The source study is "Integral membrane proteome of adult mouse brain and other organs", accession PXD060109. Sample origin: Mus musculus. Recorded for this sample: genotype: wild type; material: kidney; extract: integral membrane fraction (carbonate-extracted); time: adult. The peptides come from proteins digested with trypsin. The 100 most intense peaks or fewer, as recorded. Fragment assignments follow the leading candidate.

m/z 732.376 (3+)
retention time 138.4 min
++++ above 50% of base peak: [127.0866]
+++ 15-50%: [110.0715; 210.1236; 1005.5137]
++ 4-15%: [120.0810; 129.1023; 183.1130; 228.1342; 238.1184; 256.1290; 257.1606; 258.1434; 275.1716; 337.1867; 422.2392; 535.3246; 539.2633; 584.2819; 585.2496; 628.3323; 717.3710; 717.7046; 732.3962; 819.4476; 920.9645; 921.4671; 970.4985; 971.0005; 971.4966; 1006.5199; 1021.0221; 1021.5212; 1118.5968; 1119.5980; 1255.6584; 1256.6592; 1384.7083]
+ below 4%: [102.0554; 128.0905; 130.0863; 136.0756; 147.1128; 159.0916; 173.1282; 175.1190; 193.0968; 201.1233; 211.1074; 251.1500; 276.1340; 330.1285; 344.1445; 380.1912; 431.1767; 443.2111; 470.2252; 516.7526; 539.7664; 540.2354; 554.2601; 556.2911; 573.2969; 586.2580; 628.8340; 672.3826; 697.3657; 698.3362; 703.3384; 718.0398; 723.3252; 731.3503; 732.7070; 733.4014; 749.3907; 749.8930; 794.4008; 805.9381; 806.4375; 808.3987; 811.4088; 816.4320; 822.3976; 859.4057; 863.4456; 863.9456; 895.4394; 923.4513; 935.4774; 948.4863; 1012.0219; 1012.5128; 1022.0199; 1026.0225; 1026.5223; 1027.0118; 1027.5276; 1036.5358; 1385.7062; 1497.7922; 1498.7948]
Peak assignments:
147.11	y1
275.17	y2
422.24	y3
535.32	y4
672.38	y5
819.45	y6
948.49	y7
1005.51	y8
1118.60	y9
1255.66	y10
628.33	y10^2
1384.71	y11
1497.79	y12
749.39	y12^2
805.94	y13^2
863.45	y14^2
920.96	y15^2
970.50	y16^2
1021.02	y17^2
256.13	b2
470.23	b4
585.25	b5
698.34	b6
539.26	b9^2
129.10	y1-H2O
130.09	y1-NH3
257.16	y2-H2O
258.14	y2-NH3
1012.02	y17-H2O^2
238.12	b2-H2O
337.19	b3-H2O
127.09	a1
228.13	a2
173.13	TV-CO internal
183.11	TV-H2O internal
201.12	TV internal
251.15	HI internal
276.13	FQ internal
330.13	VDD internal
344.14	DDI internal
380.19	LEH internal
431.18	TVDD internal
443.21	VDDI internal
102.06	imm. E
110.07	imm. H
120.08	imm. F
128.09	a1 M+1
539.77	b9^2 M+1
586.26	b5 M+1
628.83	y10^2 M+1
749.89	y12^2 M+1
806.44	y13^2 M+1
863.95	y14^2 M+1
921.47	y15^2 M+1
971.00	y16^2 M+1
971.50	y16^2 M+2
1006.52	y8 M+1
1021.52	y17^2 M+1
1022.02	y17^2 M+2
1119.60	y9 M+1
1256.66	y10 M+1
1385.71	y11 M+1
1498.79	y12 M+1
Likeliest peptide: (+57.02)-PTVDDILEHIGEFHLFQK
Chance of being right: 75%
Other possibilities: anything else, 25%
Observed mass: 2194.106 Da